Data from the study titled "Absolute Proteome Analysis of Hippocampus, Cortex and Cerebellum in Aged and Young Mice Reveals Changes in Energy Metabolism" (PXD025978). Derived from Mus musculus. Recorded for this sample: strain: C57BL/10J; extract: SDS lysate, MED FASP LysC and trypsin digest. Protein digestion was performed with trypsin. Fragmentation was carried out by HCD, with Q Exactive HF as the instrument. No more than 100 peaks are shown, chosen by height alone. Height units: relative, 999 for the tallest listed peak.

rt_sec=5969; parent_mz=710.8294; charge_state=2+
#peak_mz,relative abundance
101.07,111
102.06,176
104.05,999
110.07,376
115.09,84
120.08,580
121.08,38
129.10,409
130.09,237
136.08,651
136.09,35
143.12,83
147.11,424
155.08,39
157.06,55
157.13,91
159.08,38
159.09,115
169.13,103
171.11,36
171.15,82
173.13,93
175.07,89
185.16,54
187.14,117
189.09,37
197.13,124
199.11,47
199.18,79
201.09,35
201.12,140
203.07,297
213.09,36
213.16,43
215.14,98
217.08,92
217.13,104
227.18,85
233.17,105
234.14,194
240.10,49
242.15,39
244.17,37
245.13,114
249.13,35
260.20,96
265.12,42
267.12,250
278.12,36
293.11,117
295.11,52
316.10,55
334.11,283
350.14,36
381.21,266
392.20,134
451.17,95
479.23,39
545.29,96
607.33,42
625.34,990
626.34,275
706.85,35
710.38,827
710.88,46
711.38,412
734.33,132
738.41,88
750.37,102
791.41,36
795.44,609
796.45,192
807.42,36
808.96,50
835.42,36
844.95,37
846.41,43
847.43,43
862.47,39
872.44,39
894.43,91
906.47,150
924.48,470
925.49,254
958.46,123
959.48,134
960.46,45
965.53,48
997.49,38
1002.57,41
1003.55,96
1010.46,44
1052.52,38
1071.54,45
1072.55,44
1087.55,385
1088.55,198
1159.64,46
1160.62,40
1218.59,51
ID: SDMYEGLPFFSK - 0.99
Chemical formula: C66H93N13O20S
Theoretical neutral mass: 1419.6381 Da
Error: +4.4 ppm
Matched intensity: 62%
Bond coverage: 8 of 11
Species: Mus musculus
Order taken from the database: S1-D2, G6-L7, P8-F9
Peaks accounted for:
* 102.06 = imm E
* 104.05 = imm M
* 120.08 = imm F
* 121.08 = imm F isotope
* 129.10 = y1-H2O
* 130.09 = y1-NH3
* 136.08 = imm Y
* 143.12 = internal GL-CO
* 147.11 = y1
* 171.11 = internal GL
* 175.07 = a2
* 203.07 = b2
* 217.13 = internal PF-CO
* 234.14 = y2
* 245.13 = internal PF
* 265.12 = internal YE-CO
* 267.12 = internal MY-CO
* 293.11 = internal YE
* 295.11 = internal MY
* 316.10 = b3-H2O
* 334.11 = b3
* 350.14 = internal YEG
* 381.21 = y3
* 392.20 = internal PFF
* 479.23 = internal PFFS
* 607.33 = y5-H2O
* 625.34 = y5
* 626.34 = y5 isotope
* 795.44 = y7
* 796.45 = y7 isotope
* 906.47 = y8-H2O
* 924.48 = y8
* 925.49 = y8 isotope
* 1087.55 = y9
* 1088.55 = y9 isotope
* 1218.59 = y10